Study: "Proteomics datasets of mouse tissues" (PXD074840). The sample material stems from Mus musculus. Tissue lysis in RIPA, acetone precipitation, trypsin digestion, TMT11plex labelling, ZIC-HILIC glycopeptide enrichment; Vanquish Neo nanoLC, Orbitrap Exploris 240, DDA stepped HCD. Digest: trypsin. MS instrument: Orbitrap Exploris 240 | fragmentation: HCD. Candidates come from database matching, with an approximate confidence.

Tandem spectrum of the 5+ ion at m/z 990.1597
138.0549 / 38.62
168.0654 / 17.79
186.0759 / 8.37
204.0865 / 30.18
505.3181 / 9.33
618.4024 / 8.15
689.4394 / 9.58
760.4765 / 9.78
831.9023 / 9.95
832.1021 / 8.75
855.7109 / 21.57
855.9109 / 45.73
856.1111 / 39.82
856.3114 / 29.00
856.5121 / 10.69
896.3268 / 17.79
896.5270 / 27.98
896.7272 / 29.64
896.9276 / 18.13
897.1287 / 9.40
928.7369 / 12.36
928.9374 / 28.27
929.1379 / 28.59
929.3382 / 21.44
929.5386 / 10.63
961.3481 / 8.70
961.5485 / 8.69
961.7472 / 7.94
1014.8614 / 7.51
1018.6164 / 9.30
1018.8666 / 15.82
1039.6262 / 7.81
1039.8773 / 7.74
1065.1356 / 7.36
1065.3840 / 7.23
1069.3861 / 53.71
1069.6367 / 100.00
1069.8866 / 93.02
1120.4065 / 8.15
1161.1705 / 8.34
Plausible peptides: not identified